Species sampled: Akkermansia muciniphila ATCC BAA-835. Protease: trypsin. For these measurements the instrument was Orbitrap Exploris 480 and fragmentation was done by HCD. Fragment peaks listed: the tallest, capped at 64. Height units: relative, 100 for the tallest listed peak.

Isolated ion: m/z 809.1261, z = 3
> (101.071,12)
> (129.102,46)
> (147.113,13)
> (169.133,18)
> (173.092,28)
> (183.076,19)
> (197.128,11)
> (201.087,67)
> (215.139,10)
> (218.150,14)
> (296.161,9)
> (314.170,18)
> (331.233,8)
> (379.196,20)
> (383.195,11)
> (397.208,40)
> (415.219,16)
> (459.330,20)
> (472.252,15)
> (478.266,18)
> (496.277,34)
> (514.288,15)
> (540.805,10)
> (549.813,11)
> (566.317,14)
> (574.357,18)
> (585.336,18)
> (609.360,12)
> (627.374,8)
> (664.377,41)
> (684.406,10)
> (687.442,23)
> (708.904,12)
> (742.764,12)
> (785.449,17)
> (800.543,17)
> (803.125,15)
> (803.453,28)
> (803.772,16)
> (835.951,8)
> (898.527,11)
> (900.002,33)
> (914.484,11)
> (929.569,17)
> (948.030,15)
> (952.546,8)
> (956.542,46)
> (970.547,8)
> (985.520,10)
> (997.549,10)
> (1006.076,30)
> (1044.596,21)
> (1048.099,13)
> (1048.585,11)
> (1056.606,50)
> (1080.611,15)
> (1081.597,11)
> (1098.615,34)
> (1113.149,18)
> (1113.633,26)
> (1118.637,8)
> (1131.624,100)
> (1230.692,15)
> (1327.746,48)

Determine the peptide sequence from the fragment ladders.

Precursor record: m/z 809.1261 | charge 3+ | neutral mass 2424.356 Da.

y series, read from the C-terminus, starting from water plus a proton (19.018):
y1 147.113: +128.095 = K
y2 218.150: +71.037 = A
y3 331.233: +113.083 = L/I
y4 459.330: +128.097 = K
y5 574.357: +115.027 = D
y6 687.442: +113.085 = L/I
y8 929.569: +242.127 = tentatively E + L/I, or K + N, order unknown
y9 1044.596: +115.027 = D
y10 1131.624: +87.028 = S
y11 1230.692: +99.068 = V
y12 1327.746: +97.054 = P
MH+ - last y ion: 1097.62 = a stretch of undetermined residues

In the b series, reading runs from the N-terminus and begins at a proton (1.007):
b2 201.087: +200.080 = tentatively A + E, or C + P, order unknown
b3 314.170: +113.083 = L/I
b4 415.219: +101.049 = T
b5 514.288: +99.069 = V
b6 627.374: +113.086 = L/I
b? 970.547: +343.173 = a stretch of undetermined residues
b? 1098.615: +128.068 = Q

So far the sequence reads [gap 200.080]LTVL[gap 343.173]QPVSD[gap 242.127]LDKLAK, with masses in place of the unread parts. Leu and Ile weigh the same, so both are written L.

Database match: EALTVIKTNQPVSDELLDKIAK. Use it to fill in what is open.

- EA: calculated 200.080, observed 200.080
- KTN: calculated 343.186, observed 343.173
- EL: calculated 242.127, observed 242.127
The peptide's calculated mass is 2424.348 Da.

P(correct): 99%
Peaks accounted for: 147.113 [y1], 218.150 [y2], 331.233 [y3], 459.330 [y4], 574.357 [y5], 687.442 [y6], 929.569 [y8], 1044.596 [y9], 1131.624 [y10], 566.317 [y10++], 1230.692 [y11], 1327.746 [y12], 664.377 [y12++], 835.951 [y15++], 900.002 [y16++], 956.542 [y17++], 1006.076 [y18++], 1056.606 [y19++], 1113.149 [y20++], 201.087 [b2], 314.170 [b3], 415.219 [b4], 514.288 [b5], 627.374 [b6], 970.547 [b9], 1098.615 [b10], 549.813 [b10++], 129.102 [y1-H2O], 948.030 [y17-NH3++], 1048.099 [y19-NH3++], 183.076 [b2-H2O], 296.161 [b3-H2O], 397.208 [b4-H2O], 496.277 [b5-H2O], 609.360 [b6-H2O], 952.546 [b9-H2O], 1080.611 [b10-H2O], 1081.597 [b10-NH3], 540.805 [b10-H2O++], 173.092 [a2], 803.125 [precursor-H2O+++], 803.453 [precursor-NH3+++], 169.133 [PV-CO internal], 197.128 [PV internal], 215.139 [LT internal], 472.252 [KTNQ internal], 101.071 [imm(Q)]